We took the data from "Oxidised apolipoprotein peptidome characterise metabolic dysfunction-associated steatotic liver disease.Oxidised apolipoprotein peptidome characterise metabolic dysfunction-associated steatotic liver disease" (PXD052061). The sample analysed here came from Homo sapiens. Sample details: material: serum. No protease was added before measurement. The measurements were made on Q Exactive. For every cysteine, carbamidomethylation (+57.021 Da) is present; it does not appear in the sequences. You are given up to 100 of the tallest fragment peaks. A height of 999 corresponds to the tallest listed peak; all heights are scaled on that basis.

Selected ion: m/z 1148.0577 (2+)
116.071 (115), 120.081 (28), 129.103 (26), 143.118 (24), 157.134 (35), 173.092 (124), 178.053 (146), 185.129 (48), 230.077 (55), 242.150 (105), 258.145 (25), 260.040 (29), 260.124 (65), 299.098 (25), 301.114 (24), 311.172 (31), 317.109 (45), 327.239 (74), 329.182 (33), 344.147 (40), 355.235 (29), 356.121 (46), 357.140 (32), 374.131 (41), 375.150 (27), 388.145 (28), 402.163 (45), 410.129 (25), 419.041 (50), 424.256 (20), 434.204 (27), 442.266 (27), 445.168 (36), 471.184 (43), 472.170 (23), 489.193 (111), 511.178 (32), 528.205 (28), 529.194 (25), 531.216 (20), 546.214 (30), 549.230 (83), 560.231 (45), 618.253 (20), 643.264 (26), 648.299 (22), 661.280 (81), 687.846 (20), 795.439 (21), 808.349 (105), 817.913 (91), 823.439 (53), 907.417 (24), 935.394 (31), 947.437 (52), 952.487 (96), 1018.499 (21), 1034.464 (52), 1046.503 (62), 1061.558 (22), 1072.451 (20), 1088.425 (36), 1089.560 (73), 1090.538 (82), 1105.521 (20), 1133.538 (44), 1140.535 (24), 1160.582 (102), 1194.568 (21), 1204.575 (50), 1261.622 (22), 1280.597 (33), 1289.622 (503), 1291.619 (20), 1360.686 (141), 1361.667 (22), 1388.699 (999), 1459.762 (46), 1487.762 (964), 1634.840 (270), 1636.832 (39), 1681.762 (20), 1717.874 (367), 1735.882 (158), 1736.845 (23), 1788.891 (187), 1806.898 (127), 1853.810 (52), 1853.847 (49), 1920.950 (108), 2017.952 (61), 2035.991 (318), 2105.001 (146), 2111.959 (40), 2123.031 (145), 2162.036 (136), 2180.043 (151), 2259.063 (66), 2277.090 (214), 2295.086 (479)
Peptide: ALGISPFHEHAEVVFTANDSGP
Probability correct: 99%
Competing matches: none
Modifications: none | Theoretical neutral mass: 2294.0968 Da | Share of listed intensity explained: 71% | Backbone bonds with an ion: 18 of 21 | Observed mass: 2294.101 Da
Assignments: {"1388.70": "b13", "1487.76": "b14", "1289.62": "b12", "1717.87": "b16-18", "2035.99": "b19", "1634.84": "b15", "1788.89": "b17-18", "1735.88": "b16", "2180.04": "b21", "2105.00": "b20-18", "2123.03": "b20", "2162.04": "b21-18", "173.09": "y2", "116.07": "y1", "489.19": "y5", "1920.95": "b18", "242.15": "b3", "808.35": "y8", "1160.58": "b11", "952.49": "b9", "817.91": "b15^2+", "661.28": "y7", "327.24": "a4", "1089.56": "b10", "260.12": "y3", "230.08": "internal ND", "823.44": "b8", "1853.85": "y17", "185.13": "b2", "1459.76": "a14", "402.16": "internal TAND", "560.23": "y6", "317.11": "internal NDS", "471.18": "y5-18", "374.13": "internal NDSG", "157.13": "a2", "357.14": "y4-18", "355.24": "b4", "388.15": "internal ANDS", "120.08": "imm. F", "442.27": "b5", "375.15": "y4", "434.20": "internal FTAN", "643.26": "y7-18", "258.15": "internal GIS", "299.10": "internal NDS-18", "301.11": "internal AND", "907.42": "y9", "472.17": "y5-17", "1061.56": "a10", "1018.50": "b19^2+", "424.26": "b5-18"}